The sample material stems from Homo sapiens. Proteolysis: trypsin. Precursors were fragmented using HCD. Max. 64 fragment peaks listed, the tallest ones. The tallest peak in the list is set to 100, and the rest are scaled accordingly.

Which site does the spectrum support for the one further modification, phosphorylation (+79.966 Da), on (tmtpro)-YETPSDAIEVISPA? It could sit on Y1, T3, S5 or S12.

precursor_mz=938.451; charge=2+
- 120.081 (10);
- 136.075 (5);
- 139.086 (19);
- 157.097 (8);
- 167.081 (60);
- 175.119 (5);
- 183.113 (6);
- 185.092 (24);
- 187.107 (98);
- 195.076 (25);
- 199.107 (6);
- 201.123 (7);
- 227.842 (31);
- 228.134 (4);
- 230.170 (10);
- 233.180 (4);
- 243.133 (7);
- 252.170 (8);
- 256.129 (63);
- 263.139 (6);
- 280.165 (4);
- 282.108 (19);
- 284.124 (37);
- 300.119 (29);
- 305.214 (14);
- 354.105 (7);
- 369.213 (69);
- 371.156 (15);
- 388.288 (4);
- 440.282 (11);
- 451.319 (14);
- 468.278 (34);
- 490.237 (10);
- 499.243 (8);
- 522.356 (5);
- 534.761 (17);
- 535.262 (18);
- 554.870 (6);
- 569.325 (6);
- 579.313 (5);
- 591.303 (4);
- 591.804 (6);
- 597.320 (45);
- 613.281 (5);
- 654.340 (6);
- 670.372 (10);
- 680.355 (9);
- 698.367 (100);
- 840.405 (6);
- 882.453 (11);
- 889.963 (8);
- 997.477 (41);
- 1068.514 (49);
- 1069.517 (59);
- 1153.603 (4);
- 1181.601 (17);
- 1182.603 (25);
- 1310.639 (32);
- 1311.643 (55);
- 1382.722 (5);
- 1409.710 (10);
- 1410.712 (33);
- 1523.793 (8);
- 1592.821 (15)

The site is S12, that is, (tmtpro)-YETPSDAIEVIS(ph)PA. The site that agrees with b5 at 882.453, b6 at 997.477 and b7 at 1068.514 is S12 and not S5. The signal assigned to b3 at 698.367, b6 at 997.477 and b7 at 1068.514 is compatible with S12 and not with T3. Placement on S12 fits b3 at 698.367, b6 at 997.477 and b7 at 1068.514; placement on Y1 does not.

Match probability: 0.99
Explained peaks:
  136.075 immonium Y
  157.097 int PS-CO
  167.081 int PS-H2O
  185.092 int PS
  187.107 y2
  199.107 int TP
  243.133 int IE
  256.129 y3-H3PO4
  282.108 int PSD-H2O
  300.119 int PSD
  305.214 intact tag
  354.105 y3
  369.213 y4-H3PO4
  371.156 int PSDA
  440.282 a1
  468.278 b1
  569.325 a2
  579.313 b2-H2O
  597.320 b2
  613.281 int PSDAIE
  670.372 a3
  680.355 b3-H2O
  698.367 b3
  882.453 b5
  997.477 b6
  1068.514 b7
  1069.517 b7 isotope
  1153.603 a8
  1181.601 b8
  1310.639 b9
  1409.710 b10